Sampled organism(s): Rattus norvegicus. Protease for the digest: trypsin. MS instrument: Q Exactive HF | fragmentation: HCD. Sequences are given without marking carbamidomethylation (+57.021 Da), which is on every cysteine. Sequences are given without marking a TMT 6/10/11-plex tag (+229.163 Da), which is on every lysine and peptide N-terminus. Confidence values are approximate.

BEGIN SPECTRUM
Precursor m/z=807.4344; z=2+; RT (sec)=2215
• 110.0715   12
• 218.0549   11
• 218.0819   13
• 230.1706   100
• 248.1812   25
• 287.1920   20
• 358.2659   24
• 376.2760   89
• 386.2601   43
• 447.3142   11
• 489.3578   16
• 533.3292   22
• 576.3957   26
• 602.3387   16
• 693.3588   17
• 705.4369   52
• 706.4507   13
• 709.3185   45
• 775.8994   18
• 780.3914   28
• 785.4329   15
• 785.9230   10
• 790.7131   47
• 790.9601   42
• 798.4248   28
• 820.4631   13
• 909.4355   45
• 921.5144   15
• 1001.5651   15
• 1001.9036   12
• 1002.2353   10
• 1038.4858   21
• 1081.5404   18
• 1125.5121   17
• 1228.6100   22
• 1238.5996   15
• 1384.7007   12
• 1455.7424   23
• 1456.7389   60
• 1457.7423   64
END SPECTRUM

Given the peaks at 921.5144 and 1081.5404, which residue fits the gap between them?
Spacing 160.0260 -> cysteine (C) with carbamidomethylation, residue mass 160.0306.

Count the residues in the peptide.
Length: 10 residues.

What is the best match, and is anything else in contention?
GVFCTDESIK
Confidence: 0.99

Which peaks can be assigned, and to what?
230.1706: cleaved tag, 287.1920: b(1), 358.2659: a(2), 376.2760: y(1), 386.2601: b(2), 489.3578: y(2), 533.3292: b(3), 576.3957: y(3), 693.3588: b(4), 705.4369: y(4), 798.4248: precursor-H2O++, 820.4631: y(5), 909.4355: b(6), 921.5144: y(6), 1038.4858: b(7), 1081.5404: y(7), 1125.5121: b(8), 1228.6100: y(8), 1238.5996: b(9)

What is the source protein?
Phospholipid phosphatase 1 (Plpp1, O08564), residues 37 to 46.